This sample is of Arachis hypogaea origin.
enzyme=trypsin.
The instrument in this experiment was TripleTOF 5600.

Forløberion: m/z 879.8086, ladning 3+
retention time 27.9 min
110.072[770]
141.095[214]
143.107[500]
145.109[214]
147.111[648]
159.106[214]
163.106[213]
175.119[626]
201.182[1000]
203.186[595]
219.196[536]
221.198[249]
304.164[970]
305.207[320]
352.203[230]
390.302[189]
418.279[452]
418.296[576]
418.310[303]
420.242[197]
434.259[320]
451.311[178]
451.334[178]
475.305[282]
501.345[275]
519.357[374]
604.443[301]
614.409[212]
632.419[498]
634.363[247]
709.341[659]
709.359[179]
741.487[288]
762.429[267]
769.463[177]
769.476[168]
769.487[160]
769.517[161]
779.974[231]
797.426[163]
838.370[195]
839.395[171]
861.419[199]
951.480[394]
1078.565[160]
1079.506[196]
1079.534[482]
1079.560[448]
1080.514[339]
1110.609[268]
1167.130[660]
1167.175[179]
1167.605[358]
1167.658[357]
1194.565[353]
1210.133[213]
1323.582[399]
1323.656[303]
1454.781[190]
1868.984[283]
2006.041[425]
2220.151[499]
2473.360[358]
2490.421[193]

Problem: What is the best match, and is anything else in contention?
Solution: (+304.21)-ITLHLK(+304.21)EDQLEYLEER, 99%

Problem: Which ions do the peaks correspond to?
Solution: 110.07 imm(H); 175.12 y1; 304.16 y2; 305.21 intact tag; 352.20 int. TLH; 390.30 a1; 418.30 b1; 604.44 a3; 614.41 b3-H2O; 632.42 b3; 709.36 y5; 741.49 a4; 769.49 b4; 779.97 b8++; 951.48 y7; 1079.53 y8; 1110.61 y15++; 1167.66 b14++; 1194.57 y9; 1323.58 y10; 1868.98 y12; 2006.04 y13; 2220.15 y15

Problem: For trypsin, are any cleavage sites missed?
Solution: 1, on the C-terminal side of K6.

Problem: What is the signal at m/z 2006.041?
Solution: The ion y13 gives the peak at m/z 2006.041; it corresponds to the last 13 residues (HLKEDQLEYLEER), charge 1+.

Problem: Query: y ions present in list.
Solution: y1, y2, y5, y7, y8, y9, y10, y12, y13 and y15.